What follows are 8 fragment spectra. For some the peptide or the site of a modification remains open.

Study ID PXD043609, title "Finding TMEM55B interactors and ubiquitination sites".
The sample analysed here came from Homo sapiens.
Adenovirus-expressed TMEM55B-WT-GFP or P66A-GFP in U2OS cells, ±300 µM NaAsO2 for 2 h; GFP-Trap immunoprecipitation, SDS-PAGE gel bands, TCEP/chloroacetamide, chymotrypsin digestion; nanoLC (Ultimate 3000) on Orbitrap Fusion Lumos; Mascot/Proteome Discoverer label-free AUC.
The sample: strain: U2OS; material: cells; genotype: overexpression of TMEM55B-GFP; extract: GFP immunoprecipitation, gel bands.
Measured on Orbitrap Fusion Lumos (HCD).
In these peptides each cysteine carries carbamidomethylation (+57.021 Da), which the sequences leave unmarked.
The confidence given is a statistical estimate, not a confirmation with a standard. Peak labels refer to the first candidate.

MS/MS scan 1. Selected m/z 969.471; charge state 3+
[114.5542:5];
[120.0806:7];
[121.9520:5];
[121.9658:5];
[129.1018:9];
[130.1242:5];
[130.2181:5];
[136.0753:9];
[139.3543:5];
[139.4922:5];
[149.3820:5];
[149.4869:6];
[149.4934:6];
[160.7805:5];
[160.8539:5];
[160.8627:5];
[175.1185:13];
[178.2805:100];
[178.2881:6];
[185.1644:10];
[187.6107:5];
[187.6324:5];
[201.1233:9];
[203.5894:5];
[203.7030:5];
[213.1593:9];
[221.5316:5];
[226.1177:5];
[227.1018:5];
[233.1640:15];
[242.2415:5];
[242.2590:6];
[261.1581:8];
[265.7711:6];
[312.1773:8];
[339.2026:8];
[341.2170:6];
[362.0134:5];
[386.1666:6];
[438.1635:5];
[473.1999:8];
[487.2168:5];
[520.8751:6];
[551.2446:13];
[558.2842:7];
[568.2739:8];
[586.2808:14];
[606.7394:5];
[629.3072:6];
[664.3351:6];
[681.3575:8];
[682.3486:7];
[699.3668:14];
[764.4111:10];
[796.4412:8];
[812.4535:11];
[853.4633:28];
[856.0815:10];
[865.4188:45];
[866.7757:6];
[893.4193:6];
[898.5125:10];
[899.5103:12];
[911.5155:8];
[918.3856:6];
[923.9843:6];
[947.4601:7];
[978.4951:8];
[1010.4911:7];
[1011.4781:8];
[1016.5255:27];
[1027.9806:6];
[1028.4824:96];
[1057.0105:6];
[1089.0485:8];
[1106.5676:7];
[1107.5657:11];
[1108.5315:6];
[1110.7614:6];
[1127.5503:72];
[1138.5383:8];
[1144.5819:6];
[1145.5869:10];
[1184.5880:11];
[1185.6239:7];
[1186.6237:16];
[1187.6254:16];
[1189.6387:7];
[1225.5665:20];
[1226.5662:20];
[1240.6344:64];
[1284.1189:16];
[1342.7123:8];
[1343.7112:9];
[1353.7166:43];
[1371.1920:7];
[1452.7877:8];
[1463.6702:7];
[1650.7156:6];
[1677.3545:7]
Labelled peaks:
120.0806 F immonium
136.0753 Y immonium
175.1185 y(1)
233.1640 a(2)
261.1581 b(2)
312.1773 y(2)
341.2170 internal-QLV
664.3351 y(12)-NH3^2
796.4412 y(7)
853.4633 y(8)
1016.5255 y(9)
1127.5503 y(10)-NH3
1144.5819 y(10)
1240.6344 y(11)-NH3
Assignment: LFEELYEDHGDTLSLQYGGSQLVHR - high

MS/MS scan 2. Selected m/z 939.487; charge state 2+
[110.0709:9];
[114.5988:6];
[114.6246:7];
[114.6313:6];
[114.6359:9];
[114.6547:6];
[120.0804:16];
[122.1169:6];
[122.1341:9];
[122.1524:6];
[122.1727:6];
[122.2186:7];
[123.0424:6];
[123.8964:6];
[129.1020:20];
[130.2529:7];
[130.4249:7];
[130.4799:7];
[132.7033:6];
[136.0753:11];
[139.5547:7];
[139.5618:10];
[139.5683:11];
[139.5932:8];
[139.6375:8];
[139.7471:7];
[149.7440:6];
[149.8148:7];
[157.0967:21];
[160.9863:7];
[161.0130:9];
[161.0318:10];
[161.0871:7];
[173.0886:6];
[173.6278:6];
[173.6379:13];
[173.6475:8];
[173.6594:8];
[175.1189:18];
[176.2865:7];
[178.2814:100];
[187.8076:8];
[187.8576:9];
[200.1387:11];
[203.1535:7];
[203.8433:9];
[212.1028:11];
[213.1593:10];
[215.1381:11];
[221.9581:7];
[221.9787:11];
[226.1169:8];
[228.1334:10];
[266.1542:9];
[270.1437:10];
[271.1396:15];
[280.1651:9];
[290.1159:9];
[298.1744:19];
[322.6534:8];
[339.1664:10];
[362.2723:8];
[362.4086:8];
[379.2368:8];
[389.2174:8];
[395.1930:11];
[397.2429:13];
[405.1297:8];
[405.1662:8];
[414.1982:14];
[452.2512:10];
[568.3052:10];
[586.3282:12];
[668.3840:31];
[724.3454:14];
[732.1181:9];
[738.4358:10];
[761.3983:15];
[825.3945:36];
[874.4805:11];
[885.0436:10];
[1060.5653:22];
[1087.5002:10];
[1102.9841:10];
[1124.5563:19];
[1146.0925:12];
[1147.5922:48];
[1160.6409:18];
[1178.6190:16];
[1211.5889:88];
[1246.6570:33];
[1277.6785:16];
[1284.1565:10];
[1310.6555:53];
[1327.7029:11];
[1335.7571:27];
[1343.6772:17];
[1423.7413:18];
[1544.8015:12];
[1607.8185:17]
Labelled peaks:
129.1020 a(2)
157.0967 b(2)
175.1189 y(1)
271.1396 b(3)
280.1651 internal-PSL-H2O
298.1744 internal-PSL
397.2429 internal-PSLV
568.3052 b(6)
724.3454 y(6)
761.3983 y(7)-CH4SO
825.3945 y(7)
874.4805 y(8)-CH4SO
1060.5653 y(9)-CH4SO
1124.5563 y(9)
1147.5922 y(10)-CH4SO
1211.5889 y(10)
1246.6570 y(11)-CH4SO
1310.6555 y(11)
1423.7413 y(12)
1607.8185 y(14)
Assignment: GVNPSLVSWLTTMM[+15.9949]GLR - low; else GVNPSLVSWLTTM[+15.9949]MGLR - low
Too few site-determining ions to place the modification firmly.

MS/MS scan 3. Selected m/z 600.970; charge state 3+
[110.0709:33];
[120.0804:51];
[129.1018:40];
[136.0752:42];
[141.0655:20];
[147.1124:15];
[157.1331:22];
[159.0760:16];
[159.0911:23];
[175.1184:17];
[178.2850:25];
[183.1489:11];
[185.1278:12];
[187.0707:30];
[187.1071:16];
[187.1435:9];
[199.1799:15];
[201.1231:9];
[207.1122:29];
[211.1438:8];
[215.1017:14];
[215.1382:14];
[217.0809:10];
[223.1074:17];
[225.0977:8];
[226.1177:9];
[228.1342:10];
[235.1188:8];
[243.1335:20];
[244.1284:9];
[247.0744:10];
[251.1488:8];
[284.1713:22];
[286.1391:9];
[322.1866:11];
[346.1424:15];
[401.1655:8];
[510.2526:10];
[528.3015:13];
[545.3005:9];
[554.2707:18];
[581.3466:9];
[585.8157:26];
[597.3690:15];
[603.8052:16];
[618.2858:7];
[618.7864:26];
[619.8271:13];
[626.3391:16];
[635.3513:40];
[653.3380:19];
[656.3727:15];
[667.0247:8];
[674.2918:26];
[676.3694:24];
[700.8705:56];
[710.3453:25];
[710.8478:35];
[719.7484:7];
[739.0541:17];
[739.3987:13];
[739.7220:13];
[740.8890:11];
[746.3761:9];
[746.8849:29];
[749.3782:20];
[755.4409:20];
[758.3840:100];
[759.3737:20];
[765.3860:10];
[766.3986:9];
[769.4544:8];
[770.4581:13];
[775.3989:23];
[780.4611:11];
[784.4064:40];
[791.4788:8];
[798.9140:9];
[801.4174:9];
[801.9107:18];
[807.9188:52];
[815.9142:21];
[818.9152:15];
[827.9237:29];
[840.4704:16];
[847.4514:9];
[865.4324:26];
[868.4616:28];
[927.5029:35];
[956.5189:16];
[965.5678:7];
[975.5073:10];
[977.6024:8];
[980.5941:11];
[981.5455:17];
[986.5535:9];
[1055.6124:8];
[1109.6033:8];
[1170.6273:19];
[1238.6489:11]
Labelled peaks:
110.0709 H immonium
129.1018 y(1)-H2O
147.1124 y(1)
159.0760 a(2)
159.0911 W immonium
187.0707 b(2)
284.1713 y(2)
286.1391 b(3)
346.1424 internal-VDM
401.1655 b(4)
528.3015 y(9)^2
585.8157 y(10)^2
597.3690 y(5)
626.3391 y(11)-H2O^2
635.3513 y(11)^2
700.8705 y(12)^2
749.3782 y(13)-H2O^2
758.3840 y(13)^2
759.3737 b(14)^2
798.9140 y(14)-H2O^2
807.9188 y(14)^2
840.4704 y(7)
865.4324 y(15)^2
927.5029 y(8)
1170.6273 y(10)
Assignment: ADVDMVDKSGWSLLHK - very high

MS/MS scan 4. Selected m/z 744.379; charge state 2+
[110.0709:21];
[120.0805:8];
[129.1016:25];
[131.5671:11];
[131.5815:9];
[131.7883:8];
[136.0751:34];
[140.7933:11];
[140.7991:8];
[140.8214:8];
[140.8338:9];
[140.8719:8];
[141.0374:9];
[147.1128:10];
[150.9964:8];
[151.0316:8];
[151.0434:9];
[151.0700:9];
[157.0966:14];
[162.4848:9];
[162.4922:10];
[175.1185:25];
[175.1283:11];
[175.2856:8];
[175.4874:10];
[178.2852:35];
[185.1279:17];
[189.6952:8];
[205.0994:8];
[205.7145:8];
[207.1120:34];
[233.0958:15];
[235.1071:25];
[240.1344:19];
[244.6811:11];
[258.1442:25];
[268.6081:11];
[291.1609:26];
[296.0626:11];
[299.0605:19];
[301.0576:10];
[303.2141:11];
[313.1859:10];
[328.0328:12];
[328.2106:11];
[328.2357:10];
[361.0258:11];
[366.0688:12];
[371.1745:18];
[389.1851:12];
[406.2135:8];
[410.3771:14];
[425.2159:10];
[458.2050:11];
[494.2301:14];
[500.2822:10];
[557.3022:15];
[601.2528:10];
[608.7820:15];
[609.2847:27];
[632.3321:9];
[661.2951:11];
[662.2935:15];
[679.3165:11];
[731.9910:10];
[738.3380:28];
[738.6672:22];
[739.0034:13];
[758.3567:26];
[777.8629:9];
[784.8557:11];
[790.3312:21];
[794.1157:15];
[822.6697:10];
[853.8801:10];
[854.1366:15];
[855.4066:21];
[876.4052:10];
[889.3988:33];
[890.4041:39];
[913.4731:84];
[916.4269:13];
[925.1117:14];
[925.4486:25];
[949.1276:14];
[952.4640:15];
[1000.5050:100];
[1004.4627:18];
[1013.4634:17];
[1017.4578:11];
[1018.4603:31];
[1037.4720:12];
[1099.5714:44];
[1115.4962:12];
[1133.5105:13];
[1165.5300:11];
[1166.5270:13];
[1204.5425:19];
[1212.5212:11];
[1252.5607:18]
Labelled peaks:
129.1016 a(2)
147.1128 y(1)
157.0966 b(2)
240.1344 b(3)-H2O
258.1442 b(3)
371.1745 b(4)-H2O
389.1851 b(4)
500.2822 y(5)
557.3022 y(6)
913.4731 y(10)
1000.5050 y(11)
1099.5714 y(12)
Assignment: GVTMVSPSTAGGPAQK - very high

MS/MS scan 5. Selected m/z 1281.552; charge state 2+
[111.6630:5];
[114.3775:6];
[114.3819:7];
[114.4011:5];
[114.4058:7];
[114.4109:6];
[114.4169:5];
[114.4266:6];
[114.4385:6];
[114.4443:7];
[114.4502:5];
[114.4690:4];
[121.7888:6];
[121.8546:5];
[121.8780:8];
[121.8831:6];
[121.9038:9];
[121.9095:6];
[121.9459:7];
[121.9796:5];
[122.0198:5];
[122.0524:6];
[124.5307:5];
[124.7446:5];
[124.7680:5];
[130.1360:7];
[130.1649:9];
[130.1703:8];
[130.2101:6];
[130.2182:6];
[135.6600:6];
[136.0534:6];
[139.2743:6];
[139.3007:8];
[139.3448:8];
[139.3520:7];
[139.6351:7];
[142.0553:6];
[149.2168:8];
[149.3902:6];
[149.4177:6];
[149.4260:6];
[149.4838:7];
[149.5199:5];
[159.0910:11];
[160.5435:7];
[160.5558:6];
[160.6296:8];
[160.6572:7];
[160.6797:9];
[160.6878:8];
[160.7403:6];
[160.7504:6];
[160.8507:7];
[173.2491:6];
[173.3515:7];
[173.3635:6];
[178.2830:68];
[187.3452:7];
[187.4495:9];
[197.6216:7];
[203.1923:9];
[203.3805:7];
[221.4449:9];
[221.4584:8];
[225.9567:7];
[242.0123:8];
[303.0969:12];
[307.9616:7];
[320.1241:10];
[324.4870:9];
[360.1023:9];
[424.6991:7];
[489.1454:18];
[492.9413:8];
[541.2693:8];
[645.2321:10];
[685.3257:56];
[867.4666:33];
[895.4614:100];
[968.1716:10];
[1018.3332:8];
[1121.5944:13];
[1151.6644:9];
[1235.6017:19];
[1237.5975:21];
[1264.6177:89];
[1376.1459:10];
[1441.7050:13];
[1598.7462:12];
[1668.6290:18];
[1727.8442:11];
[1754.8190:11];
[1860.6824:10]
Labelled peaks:
159.0910 W immonium
320.1241 y(2)
360.1023 internal-DED
489.1454 internal-DEDE
685.3257 b(6)
867.4666 a(8)
895.4614 b(8)
1235.6017 b(11)
1598.7462 b(14)
1754.8190 b(16)
Assignment: LGNREDPLPQDSFEGVDEDEWD - high

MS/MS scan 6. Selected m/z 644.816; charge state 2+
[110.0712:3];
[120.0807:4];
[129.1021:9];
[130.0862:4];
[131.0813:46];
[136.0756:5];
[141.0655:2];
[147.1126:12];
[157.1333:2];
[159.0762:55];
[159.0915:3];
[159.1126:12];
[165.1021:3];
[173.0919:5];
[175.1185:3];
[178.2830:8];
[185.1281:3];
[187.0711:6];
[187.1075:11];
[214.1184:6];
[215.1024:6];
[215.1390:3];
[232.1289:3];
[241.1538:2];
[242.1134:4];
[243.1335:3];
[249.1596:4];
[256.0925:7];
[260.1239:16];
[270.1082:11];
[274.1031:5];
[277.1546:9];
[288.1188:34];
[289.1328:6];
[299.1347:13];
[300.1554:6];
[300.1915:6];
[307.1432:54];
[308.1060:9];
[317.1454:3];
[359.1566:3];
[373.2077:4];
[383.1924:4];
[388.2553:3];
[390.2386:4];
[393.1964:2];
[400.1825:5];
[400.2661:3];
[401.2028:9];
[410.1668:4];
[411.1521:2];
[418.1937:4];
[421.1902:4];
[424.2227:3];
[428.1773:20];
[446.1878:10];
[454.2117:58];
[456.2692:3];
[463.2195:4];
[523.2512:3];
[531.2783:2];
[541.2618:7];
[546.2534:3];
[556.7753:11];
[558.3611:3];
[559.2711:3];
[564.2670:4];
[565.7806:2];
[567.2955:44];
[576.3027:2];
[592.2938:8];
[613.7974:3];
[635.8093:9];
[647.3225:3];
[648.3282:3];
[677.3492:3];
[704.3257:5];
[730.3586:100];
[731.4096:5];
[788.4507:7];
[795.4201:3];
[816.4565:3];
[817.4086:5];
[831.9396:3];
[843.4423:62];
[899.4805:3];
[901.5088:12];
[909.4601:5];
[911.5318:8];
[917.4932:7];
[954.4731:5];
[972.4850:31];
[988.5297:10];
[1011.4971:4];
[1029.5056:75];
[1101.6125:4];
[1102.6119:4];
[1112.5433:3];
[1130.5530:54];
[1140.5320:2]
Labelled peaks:
120.0807 F immonium
129.1021 y(1)-H2O
130.0862 y(1)-NH3
131.0813 a(2)
136.0756 Y immonium
141.0655 b(2)-H2O
147.1126 y(1)
159.0762 b(2)
173.0919 internal-AT
187.0711 internal-GE
215.1390 internal-EI-CO
232.1289 a(3)
242.1134 b(3)-H2O
243.1335 internal-EI
249.1596 internal-IY-CO
260.1239 b(3)
270.1082 internal-TGE-H2O
277.1546 internal-IY
288.1188 internal-TGE
289.1328 y(2)-H2O
299.1347 b(4)-H2O
300.1554 internal-GEI
307.1432 y(2)
308.1060 internal-FC
317.1454 b(4)
359.1566 internal-ATGE
390.2386 internal-IYL
401.2028 internal-TGEI
418.1937 a(5)
421.1902 internal-LFC
424.2227 internal-YLF
428.1773 b(5)-H2O
446.1878 b(5)
454.2117 y(3)
463.2195 internal-GEIY
531.2783 a(6)
541.2618 b(6)-H2O
556.7753 y(9)-H2O^2
559.2711 b(6)
565.7806 y(9)^2
567.2955 y(4)
592.2938 y(10)-H2O^2
635.8093 p-H2O^2
704.3257 b(7)-H2O
730.3586 y(5)
817.4086 b(8)-H2O
843.4423 y(6)
954.4731 y(7)-H2O
972.4850 y(7)
1011.4971 y(8)-H2O
1029.5056 y(8)
1112.5433 y(9)-H2O
1130.5530 y(9)
Assignment: SATGEIYLFCK - very high

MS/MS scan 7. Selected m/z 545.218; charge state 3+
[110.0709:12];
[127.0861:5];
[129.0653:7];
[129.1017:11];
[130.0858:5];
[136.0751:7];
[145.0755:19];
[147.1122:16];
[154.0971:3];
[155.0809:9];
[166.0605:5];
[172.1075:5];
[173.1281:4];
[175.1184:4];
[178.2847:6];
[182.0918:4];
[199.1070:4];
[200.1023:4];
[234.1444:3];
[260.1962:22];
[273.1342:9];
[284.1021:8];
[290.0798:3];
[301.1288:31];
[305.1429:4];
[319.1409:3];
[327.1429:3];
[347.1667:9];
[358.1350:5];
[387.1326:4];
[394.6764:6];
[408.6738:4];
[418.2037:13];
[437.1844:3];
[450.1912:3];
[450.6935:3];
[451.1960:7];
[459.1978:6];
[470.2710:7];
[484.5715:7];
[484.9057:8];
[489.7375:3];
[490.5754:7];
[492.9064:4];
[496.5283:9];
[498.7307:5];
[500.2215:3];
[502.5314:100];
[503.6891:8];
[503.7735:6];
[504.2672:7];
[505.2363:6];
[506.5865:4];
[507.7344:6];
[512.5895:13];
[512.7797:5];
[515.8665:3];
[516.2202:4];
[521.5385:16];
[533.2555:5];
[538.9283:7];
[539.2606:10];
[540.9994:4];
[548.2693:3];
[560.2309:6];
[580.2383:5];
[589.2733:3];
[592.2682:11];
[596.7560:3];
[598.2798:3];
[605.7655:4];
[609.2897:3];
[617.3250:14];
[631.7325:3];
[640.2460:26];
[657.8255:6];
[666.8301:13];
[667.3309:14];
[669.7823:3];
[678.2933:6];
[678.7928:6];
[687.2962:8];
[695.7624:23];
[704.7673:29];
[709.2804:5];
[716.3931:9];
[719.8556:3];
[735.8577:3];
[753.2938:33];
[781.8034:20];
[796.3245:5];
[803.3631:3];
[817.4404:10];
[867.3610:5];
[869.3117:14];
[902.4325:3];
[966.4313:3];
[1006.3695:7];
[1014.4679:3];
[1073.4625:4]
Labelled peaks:
110.0709 H immonium
129.0653 b(2)
129.1017 y(1)-H2O
130.0858 y(1)-NH3
147.1122 y(1)
234.1444 y(2)
387.1326 internal-PEC
451.1960 y(4)
502.5314 y(12)^3
503.6891 y(8)^2
521.5385 y(13)^3
560.2309 y(9)^2
580.2383 y(5)
631.7325 y(10)-NH3^2
640.2460 y(10)^2
695.7624 y(11)-H2O^2
704.7673 y(11)^2
709.2804 y(6)
753.2938 y(12)^2
781.8034 y(13)^2
869.3117 y(7)
1006.3695 y(8)
Assignment: AGPECLHCEEGCSK - very high

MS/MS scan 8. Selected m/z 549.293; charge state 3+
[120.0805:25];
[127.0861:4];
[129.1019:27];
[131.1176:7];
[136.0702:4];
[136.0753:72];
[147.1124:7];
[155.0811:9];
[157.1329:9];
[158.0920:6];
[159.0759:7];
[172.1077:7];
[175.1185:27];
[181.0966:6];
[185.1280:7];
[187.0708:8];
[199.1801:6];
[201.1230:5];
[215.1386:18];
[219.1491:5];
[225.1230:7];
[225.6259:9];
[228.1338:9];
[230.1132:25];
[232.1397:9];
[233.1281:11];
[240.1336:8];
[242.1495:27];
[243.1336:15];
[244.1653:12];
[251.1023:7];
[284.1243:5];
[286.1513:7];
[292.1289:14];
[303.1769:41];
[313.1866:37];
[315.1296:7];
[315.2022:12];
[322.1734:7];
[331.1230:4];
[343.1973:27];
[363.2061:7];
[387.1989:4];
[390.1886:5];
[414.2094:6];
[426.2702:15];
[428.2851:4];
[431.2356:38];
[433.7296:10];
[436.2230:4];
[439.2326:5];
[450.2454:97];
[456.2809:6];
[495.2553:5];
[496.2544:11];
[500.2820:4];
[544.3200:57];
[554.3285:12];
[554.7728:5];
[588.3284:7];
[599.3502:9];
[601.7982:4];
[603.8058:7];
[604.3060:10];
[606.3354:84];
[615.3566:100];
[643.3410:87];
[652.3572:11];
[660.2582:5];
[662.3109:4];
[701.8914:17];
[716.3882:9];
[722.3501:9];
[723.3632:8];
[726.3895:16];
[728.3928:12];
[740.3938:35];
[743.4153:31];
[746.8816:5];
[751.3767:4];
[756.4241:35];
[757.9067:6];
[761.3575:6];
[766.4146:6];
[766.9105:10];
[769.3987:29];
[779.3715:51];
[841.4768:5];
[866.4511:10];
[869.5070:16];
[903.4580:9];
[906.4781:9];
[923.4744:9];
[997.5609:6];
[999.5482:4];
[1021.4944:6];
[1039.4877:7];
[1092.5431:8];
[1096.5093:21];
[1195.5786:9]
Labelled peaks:
136.0753 Y immonium
158.0920 y(1)-NH3
175.1185 y(1)
225.1230 b(2)-NH3
242.1495 b(2)
286.1513 y(2)-NH3
303.1769 y(2)
313.1866 b(3)
315.1296 internal-QAD
414.2094 y(3)-NH3
426.2702 b(4)
431.2356 y(3)
544.3200 y(4)
554.3285 b(5)
601.7982 y(10)-H2O^2
615.3566 y(5)
723.3632 b(7)-NH3
726.3895 y(6)-NH3
740.3938 b(7)
743.4153 y(6)
903.4580 b(8)
906.4781 y(7)
1092.5431 y(9)
Assignment: LQALQADYQALQQR - very high